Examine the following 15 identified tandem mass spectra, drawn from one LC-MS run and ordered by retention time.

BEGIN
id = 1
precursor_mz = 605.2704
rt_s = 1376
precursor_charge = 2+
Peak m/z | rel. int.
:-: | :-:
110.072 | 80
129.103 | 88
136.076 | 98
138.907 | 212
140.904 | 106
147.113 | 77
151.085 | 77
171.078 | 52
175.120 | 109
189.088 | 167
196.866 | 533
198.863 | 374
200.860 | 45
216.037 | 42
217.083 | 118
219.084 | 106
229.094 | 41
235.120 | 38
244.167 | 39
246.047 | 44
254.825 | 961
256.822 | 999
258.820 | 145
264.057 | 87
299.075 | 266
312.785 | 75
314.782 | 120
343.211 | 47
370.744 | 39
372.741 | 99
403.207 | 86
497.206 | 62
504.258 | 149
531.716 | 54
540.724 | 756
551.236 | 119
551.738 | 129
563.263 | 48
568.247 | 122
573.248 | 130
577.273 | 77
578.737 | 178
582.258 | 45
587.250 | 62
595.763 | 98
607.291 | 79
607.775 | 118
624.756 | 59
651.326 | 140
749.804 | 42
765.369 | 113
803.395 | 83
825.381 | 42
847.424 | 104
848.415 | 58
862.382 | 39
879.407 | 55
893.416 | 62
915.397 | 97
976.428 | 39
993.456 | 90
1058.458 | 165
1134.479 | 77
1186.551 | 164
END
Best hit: SENNNFTNNR (90%)
What each peak is: 175.120 y1, 403.207 y3, 504.258 y4, 651.326 y5, 765.369 y6, 879.407 y7, 993.456 y8, 217.083 b2, 862.382 y7-NH3, 976.428 y8-NH3, 189.088 a2

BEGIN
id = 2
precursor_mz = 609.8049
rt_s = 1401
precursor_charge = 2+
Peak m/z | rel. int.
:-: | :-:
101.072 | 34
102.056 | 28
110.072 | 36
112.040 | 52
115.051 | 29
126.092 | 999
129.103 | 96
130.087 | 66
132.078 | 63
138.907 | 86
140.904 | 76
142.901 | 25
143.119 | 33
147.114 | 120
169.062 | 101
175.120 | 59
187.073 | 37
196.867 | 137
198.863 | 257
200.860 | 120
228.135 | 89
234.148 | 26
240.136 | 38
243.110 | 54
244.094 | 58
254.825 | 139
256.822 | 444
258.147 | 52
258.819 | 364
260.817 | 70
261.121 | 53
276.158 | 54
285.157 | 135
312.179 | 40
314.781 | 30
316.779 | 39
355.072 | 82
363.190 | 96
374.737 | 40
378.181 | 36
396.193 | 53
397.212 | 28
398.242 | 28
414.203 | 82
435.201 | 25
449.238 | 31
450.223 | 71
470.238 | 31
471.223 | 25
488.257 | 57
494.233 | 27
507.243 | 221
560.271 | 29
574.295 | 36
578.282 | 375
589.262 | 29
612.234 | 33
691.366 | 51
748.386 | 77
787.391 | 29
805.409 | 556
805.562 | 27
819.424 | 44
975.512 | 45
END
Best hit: GDVQQLEHHR (90%)
What each peak is: 175.120 y1, 312.179 y2, 449.238 y3, 578.282 y4, 691.366 y5, 819.424 y6, 560.271 y4-H2O, 101.072 imm Q, 102.056 imm E, 110.072 imm H

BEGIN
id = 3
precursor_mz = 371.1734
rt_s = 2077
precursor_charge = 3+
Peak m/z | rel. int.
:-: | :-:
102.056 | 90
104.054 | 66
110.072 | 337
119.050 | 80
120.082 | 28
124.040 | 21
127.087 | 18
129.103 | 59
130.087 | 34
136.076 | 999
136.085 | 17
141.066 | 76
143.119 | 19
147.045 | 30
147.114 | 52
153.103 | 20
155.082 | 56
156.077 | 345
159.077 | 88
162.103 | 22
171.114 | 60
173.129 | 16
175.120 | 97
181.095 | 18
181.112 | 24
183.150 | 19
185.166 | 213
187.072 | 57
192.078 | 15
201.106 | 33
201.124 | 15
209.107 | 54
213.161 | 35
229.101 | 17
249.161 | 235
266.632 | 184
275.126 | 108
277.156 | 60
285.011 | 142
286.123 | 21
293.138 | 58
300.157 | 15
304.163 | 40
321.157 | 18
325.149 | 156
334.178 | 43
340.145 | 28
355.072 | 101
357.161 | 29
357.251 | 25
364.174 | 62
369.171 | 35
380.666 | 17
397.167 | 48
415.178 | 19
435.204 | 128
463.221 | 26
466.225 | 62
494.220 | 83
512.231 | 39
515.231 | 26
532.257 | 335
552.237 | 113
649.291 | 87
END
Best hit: YLGEPGMAHH (99%)
What each peak is: 156.077 y1, 293.138 y2, 364.174 y3, 552.237 y5, 649.291 y6, 325.149 y6^2, 277.156 b2, 334.178 b3, 463.221 b4, 275.126 y2-H2O, 380.666 y7-H2O^2, 249.161 a2, 127.087 internal-PG-CO, 143.119 internal-LG-CO, 155.082 internal-PG, 159.077 internal-GE-CO, 171.114 internal-LG, 187.072 internal-GE, 286.123 internal-PGM, 300.157 internal-LGE, 340.145 internal-MAH, 357.161 internal-PGMA, 397.167 internal-GMAH, 494.220 internal-PGMAH, 102.056 imm E, 104.054 imm M, 110.072 imm H, 136.076 imm Y

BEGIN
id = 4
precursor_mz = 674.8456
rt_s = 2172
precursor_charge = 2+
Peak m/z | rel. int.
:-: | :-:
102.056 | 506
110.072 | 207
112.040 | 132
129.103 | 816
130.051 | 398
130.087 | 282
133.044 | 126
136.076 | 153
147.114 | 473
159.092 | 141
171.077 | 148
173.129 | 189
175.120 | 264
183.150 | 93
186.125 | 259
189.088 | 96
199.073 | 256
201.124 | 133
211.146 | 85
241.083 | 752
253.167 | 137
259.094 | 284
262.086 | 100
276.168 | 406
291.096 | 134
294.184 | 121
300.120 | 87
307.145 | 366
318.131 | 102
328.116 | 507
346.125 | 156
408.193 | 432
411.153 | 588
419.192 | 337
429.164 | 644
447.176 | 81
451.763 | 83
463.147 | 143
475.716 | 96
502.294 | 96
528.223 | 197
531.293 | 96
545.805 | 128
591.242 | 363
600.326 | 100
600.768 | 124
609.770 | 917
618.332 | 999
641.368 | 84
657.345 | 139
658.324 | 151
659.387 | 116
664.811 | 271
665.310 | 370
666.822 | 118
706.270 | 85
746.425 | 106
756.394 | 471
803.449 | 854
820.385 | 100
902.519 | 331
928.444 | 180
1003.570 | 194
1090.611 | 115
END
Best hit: [Acetyl]-SESTVGKPITC[Carbamidomethyl]K (99%)
What each peak is: 147.114 y1, 307.145 y2, 408.193 y3, 618.332 y5, 746.425 y6, 803.449 y7, 902.519 y8, 451.763 y8^2, 1003.570 y9, 545.805 y10^2, 130.051 b1, 259.094 b2, 346.125 b3, 447.176 b4, 129.103 y1-H2O, 130.087 y1-NH3, 600.326 y5-H2O, 241.083 b2-H2O, 328.116 b3-H2O, 429.164 b4-H2O, 102.056 a1, 318.131 a3, 171.077 internal-ST-H2O, 173.129 internal-TV-CO, 183.150 internal-PI-CO, 186.125 internal-GK, 189.088 internal-ST, 201.124 internal-TV, 211.146 internal-PI, 262.086 internal-TC[Carbamidomethyl], 133.044 imm C(cam)

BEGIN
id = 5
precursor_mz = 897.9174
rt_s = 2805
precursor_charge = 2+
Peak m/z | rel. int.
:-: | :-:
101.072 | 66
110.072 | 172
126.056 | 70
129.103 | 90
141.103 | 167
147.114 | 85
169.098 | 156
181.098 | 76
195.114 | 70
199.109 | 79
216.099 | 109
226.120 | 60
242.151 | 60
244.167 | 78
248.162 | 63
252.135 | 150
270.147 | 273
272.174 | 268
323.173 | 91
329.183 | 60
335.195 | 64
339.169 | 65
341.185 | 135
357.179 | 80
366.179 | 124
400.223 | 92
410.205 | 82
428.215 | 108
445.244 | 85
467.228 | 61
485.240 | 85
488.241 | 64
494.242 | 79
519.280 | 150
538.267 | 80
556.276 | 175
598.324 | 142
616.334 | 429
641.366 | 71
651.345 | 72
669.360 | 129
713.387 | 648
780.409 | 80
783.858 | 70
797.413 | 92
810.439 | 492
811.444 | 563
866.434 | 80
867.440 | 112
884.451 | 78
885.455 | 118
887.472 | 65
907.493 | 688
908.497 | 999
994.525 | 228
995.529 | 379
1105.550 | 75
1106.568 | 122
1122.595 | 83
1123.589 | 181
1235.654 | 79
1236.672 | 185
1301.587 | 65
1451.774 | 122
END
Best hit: DLHQATAFEESSSGTSK (90%)
What each peak is: 147.114 y1, 335.195 y3, 1301.587 y13, 783.858 y15^2, 366.179 b3, 494.242 b4, 129.103 y1-H2O, 101.072 imm Q, 110.072 imm H

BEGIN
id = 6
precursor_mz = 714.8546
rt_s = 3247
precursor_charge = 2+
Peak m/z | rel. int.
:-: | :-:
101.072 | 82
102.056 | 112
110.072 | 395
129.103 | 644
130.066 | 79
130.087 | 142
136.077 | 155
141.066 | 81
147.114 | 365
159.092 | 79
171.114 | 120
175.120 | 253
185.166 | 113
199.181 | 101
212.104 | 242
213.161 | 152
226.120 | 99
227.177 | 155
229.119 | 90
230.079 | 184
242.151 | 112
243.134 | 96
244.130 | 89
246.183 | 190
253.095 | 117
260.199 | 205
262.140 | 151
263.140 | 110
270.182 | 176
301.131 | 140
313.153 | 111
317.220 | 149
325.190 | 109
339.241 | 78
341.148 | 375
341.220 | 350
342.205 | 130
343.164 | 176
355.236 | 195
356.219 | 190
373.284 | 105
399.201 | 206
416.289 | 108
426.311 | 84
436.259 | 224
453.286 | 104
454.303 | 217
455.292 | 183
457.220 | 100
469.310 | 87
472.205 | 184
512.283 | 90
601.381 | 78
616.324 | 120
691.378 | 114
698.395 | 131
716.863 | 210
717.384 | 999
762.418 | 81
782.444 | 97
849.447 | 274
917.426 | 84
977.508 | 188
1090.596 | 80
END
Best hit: KDDC[Carbamidomethyl]WVIIHDK (99%)
What each peak is: 147.114 y1, 262.140 y2, 399.201 y3, 512.283 y4, 244.130 b2, 917.426 b7, 129.103 y1-H2O, 130.087 y1-NH3, 226.120 b2-H2O, 341.148 b3-H2O, 110.072 imm H, 159.092 imm W

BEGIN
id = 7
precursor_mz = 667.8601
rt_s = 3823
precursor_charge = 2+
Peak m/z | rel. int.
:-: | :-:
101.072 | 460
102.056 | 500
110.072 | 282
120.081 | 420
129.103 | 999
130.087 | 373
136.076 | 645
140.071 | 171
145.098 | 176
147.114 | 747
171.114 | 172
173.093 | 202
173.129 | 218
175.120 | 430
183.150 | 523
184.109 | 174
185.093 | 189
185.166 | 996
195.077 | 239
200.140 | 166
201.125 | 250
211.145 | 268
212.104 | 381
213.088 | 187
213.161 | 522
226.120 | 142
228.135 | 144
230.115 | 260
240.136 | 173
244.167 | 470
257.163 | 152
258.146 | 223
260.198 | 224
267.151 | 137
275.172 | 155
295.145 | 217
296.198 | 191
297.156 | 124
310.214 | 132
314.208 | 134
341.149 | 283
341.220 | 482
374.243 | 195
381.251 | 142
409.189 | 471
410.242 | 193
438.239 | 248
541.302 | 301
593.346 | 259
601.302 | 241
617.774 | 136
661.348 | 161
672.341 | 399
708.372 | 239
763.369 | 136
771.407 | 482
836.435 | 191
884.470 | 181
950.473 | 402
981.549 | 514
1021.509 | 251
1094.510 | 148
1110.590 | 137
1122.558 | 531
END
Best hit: LVTANQDTFAVR (99%)
What each peak is: 175.120 y1, 593.346 y5, 708.372 y6, 836.435 y7, 950.473 y8, 1021.509 y9, 1122.558 y10, 213.161 b2, 314.208 b3, 257.163 y2-NH3, 296.198 b3-H2O, 185.166 a2, 101.072 imm Q, 120.081 imm F

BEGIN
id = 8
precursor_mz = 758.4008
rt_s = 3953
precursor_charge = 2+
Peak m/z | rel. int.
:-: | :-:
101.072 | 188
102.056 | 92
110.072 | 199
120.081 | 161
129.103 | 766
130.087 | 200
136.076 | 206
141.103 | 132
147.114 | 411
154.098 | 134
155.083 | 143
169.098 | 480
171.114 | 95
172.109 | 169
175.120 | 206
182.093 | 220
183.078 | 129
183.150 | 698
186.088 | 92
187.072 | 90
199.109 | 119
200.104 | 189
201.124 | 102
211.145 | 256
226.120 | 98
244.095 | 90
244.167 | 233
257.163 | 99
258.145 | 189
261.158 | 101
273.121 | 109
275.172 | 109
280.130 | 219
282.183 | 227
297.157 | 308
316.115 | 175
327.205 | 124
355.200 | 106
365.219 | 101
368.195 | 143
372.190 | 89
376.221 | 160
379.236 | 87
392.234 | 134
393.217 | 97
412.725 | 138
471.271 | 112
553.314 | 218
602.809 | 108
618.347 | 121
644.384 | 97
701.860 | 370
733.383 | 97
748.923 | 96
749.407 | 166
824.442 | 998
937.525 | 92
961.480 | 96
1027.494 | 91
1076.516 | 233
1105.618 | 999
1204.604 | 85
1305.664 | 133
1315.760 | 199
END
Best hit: LPTKDDIDELTQK (99%)
What each peak is: 147.114 y1, 275.172 y2, 376.221 y3, 618.347 y5, 733.383 y6, 961.480 y8, 1076.516 y9, 1204.604 y10, 602.809 y10^2, 1305.664 y11, 701.860 y12^2, 211.145 b2, 1027.494 b9, 129.103 y1-H2O, 130.087 y1-NH3, 257.163 y2-H2O, 258.145 y2-NH3, 183.150 a2, 749.407 prec-H2O^2, 327.205 internal-PTK, 101.072 imm Q, 102.056 imm E

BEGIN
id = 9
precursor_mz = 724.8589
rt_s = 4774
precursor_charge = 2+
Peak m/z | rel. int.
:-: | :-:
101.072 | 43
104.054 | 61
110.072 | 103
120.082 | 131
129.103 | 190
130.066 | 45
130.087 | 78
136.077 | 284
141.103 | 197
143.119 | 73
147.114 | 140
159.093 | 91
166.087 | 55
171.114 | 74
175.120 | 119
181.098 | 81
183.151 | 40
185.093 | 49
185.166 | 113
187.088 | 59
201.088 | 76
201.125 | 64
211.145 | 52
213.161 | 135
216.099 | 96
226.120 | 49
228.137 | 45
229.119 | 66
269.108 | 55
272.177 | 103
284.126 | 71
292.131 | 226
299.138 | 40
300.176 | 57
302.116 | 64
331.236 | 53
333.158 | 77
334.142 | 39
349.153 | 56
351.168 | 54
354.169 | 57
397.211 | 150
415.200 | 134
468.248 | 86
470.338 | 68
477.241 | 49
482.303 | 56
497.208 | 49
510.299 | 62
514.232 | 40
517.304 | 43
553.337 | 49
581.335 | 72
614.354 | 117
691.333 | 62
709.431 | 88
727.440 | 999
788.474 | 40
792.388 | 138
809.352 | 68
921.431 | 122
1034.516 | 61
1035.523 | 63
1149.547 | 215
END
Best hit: LWDLETGETTQR (99%)
What each peak is: 175.120 y1, 691.333 y6, 792.388 y7, 921.431 y8, 1034.516 y9, 1149.547 y10, 300.176 b2, 415.200 b3, 272.177 a2, 101.072 imm Q, 159.093 imm W, 1035.523 y9+i

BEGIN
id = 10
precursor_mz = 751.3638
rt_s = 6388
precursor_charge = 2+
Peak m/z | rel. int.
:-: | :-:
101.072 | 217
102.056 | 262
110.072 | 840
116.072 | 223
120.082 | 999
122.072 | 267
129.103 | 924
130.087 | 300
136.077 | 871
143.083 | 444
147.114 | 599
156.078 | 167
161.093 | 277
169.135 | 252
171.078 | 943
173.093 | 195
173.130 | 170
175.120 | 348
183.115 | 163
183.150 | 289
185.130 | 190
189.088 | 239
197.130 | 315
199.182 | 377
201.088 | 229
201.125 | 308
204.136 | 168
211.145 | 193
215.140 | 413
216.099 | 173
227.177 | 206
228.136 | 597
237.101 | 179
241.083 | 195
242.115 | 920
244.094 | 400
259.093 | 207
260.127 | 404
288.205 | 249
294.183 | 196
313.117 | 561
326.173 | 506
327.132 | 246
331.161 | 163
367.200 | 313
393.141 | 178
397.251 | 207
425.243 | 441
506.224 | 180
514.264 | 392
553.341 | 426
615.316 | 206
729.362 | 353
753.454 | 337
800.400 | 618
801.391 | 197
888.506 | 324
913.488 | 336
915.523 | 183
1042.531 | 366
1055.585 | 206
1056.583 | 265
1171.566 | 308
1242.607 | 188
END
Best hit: STAAEELANTFGYK (99%)
What each peak is: 147.114 y1, 367.200 y3, 514.264 y4, 615.316 y5, 729.362 y6, 800.400 y7, 913.488 y8, 1042.531 y9, 1171.566 y10, 1242.607 y11, 189.088 b2, 260.127 b3, 331.161 b4, 129.103 y1-H2O, 130.087 y1-NH3, 171.078 b2-H2O, 242.115 b3-H2O, 161.093 a2, 102.056 imm E, 120.082 imm F, 136.077 imm Y

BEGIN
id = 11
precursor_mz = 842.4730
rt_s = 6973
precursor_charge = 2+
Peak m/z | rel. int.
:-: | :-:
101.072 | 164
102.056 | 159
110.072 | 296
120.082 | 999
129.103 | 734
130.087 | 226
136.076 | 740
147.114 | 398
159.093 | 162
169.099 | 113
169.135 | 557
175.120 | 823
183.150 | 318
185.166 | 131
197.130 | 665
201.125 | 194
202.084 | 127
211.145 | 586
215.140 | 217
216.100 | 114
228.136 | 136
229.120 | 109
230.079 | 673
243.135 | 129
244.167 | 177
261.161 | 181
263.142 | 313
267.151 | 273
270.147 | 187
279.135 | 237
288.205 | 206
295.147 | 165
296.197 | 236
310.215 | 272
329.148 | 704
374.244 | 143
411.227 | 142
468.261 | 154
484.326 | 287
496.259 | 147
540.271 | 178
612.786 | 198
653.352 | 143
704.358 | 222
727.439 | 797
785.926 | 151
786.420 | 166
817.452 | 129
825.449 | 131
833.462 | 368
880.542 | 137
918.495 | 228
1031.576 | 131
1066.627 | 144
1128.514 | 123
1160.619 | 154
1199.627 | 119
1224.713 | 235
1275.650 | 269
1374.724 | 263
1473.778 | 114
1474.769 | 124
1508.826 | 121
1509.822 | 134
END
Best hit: IPVVDELTINTDNLK (90%)
What each peak is: 147.114 y1, 374.244 y3, 704.358 y6, 817.452 y7, 918.495 y8, 1031.576 y9, 1160.619 y10, 1275.650 y11, 1374.724 y12, 1473.778 y13, 785.926 y14^2, 211.145 b2, 310.215 b3, 653.352 b6, 129.103 y1-H2O, 130.087 y1-NH3, 183.150 a2, 833.462 prec-H2O^2, 296.197 internal-PVV, 411.227 internal-PVVD, 540.271 internal-PVVDE, 102.056 imm E, 786.420 y14^2+i

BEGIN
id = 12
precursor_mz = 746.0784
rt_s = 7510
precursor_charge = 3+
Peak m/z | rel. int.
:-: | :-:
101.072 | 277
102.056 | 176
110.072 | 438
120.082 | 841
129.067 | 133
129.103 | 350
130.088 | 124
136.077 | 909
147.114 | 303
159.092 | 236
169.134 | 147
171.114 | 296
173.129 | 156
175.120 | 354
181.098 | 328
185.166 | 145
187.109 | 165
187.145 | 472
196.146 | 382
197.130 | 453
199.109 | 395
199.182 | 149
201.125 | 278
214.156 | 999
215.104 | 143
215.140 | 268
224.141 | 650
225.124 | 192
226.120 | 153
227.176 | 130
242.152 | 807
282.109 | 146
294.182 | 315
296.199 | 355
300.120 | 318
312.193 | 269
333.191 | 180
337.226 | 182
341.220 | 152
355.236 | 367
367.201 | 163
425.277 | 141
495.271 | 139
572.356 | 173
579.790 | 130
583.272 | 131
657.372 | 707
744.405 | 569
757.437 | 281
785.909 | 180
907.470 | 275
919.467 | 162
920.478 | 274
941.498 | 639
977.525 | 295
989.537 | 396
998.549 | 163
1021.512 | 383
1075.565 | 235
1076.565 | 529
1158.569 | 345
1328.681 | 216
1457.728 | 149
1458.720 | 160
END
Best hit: QLIPTIIEGLHNYPNSISAR (99%)
What each peak is: 175.120 y1, 333.191 y3, 744.405 y7, 907.470 y8, 1021.512 y9, 1158.569 y10, 579.790 y10^2, 1328.681 y12, 1457.728 y13, 785.909 y14^2, 941.498 y17^2, 242.152 b2, 355.236 b3, 989.537 y18-NH3^2, 224.141 b2-H2O, 225.124 b2-NH3, 337.226 b3-H2O, 101.072 a1, 214.156 a2, 171.114 internal-GL, 173.129 internal-SI-CO, 181.098 internal-PT-H2O, 187.145 internal-TI-CO, 197.130 internal-TI-H2O, 199.109 internal-PT, 199.182 internal-LI-CO, 201.125 internal-SI, 215.140 internal-TI, 227.176 internal-LI, 294.182 internal-IPT-H2O, 312.193 internal-IPT, 425.277 internal-LIPT, 102.056 imm E, 110.072 imm H, 136.077 imm Y, 1458.720 y13+i

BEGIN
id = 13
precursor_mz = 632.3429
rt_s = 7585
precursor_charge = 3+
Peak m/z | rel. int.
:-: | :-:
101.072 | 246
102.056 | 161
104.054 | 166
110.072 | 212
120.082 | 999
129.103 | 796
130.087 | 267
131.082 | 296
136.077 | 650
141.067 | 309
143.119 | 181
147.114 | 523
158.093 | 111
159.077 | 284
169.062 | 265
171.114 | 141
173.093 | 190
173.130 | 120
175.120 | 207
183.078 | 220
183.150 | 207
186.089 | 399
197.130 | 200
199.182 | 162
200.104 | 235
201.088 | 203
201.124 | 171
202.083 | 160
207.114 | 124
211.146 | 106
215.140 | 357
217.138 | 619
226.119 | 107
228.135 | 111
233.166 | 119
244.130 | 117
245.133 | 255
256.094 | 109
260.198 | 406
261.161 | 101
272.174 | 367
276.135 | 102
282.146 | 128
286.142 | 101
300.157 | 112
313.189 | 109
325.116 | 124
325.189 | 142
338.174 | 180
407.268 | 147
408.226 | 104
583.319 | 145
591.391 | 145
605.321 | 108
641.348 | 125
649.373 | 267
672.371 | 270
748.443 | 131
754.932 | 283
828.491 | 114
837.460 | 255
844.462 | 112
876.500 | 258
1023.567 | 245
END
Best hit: ANSNPINHDELVALFLK (90%)
What each peak is: 147.114 y1, 260.198 y2, 407.268 y3, 591.391 y5, 754.932 y13^2, 186.089 b2, 129.103 y1-H2O, 130.087 y1-NH3, 641.348 y11-NH3^2, 169.062 b2-NH3, 256.094 b3-NH3, 158.093 a2, 325.189 internal-NPI, 102.056 imm E, 110.072 imm H, 120.082 imm F

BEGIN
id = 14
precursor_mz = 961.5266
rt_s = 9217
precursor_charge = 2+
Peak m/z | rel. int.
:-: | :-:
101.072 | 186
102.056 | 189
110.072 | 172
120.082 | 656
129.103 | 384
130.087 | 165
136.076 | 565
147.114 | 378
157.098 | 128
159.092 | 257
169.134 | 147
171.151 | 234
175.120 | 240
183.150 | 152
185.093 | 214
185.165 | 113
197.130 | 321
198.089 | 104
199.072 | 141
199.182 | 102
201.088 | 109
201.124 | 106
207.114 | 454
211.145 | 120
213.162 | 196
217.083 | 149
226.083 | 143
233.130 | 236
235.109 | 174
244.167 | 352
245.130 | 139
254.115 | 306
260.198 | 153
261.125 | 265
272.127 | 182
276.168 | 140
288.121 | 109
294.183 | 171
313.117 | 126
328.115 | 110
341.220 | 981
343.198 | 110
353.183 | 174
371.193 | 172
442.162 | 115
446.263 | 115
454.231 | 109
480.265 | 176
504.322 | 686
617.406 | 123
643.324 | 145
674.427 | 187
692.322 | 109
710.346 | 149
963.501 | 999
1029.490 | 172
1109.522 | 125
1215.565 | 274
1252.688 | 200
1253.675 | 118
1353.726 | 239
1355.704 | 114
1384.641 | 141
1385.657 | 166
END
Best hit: VVPSSVTGYNMLGLPFLK (90%)
What each peak is: 147.114 y1, 260.198 y2, 504.322 y4, 617.406 y5, 674.427 y6, 1252.688 y11, 1353.726 y12, 129.103 y1-H2O, 130.087 y1-NH3, 171.151 a2, 254.115 internal-PSS-H2O, 272.127 internal-PSS, 371.193 internal-VPSS, 120.082 imm F, 136.076 imm Y

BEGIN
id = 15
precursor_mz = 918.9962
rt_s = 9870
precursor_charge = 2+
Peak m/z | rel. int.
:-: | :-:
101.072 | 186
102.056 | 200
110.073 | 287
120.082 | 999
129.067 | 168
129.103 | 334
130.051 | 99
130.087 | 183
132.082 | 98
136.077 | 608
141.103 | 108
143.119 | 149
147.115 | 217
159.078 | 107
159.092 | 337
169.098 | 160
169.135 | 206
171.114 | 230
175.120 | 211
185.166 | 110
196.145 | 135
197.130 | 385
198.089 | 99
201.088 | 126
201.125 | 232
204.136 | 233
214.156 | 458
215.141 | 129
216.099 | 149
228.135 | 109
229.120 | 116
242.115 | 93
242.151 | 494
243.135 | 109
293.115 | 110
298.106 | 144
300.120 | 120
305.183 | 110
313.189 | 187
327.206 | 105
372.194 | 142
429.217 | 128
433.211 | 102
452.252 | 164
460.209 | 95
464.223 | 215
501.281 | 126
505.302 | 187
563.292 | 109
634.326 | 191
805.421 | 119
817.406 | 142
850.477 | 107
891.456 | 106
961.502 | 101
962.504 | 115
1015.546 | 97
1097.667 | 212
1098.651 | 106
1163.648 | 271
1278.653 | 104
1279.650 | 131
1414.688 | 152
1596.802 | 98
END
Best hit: QIFGIDPADYLVSITGK (90%)
What each peak is: 147.115 y1, 204.136 y2, 305.183 y3, 505.302 y5, 1163.648 y11, 1278.653 y12, 242.151 b2, 129.103 y1-H2O, 130.087 y1-NH3, 372.194 b3-NH3, 429.217 b4-NH3, 101.072 a1, 214.156 a2, 433.211 internal-FGID, 120.082 imm F, 136.077 imm Y, 1279.650 y12+i

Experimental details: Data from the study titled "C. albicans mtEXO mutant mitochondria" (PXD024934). Organism of origin: Candida albicans. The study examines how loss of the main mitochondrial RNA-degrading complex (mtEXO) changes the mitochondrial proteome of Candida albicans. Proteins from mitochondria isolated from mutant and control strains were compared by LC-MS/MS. Experimental condition: material: isolated mitochondria; extract: FASP trypsin digest. For digestion, trypsin was used. Fragment spectra were generated by HCD and measured on LTQ Orbitrap Elite.